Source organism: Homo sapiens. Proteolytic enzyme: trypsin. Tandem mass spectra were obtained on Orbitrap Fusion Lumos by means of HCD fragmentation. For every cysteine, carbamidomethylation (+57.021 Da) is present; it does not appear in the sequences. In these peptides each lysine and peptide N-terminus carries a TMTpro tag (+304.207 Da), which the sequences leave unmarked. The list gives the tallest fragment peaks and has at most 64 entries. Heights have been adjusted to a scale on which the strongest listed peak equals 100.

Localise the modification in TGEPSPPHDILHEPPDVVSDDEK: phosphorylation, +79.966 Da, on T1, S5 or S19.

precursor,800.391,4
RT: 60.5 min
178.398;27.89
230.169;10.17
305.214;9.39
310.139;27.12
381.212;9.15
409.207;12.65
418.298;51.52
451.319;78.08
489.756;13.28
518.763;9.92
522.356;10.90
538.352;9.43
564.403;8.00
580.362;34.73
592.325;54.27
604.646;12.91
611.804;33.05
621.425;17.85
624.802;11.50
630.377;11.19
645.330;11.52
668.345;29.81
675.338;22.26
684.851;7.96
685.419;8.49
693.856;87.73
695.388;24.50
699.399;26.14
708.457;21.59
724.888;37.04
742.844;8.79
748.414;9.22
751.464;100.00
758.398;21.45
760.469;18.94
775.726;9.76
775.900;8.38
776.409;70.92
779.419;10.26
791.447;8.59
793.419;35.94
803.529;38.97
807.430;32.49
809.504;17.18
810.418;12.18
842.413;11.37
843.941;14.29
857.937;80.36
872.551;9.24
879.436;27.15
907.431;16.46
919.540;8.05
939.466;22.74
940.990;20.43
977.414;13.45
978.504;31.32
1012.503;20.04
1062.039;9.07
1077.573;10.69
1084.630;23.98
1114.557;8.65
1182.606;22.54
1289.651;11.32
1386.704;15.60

For b11++ at 724.888, b5 at 776.409 and b13++ at 857.937, S19 gives a match and placement on S5 gives none. The ions b3 at 592.325, b5 at 776.409 and b13++ at 857.937 fit S19 and not T1. Position of the modification: S19. Written out: TGEPSPPHDILHEPPDVVS[+79.9663]DDEK.

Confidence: 0.99
Identified fragments:
451.319 → y1
580.362 → y2
695.388 → y3
810.418 → y4
977.414 → y5
742.844 → y10++
592.325 → b3
776.409 → b5
611.804 → b9++
668.345 → b10++
724.888 → b11++
793.419 → b12++
857.937 → b13++
604.646 → b14+++
1012.503 → b16++
675.338 → b16+++
1062.039 → b17++
879.436 → y5-H3PO4
978.504 → y6-H3PO4
489.756 → y6-H3PO4++
1077.573 → y7-H3PO4
1289.651 → y9-H3PO4
645.330 → y9-H3PO4++
1386.704 → y10-H3PO4
693.856 → y10-H3PO4++
1114.557 → y17-H3PO4++
758.398 → b5-H2O
748.414 → a5
775.900 → precursor-H3PO4++++
310.139 → int(PPD)
409.207 → int(PPDV)
305.214 → tag ion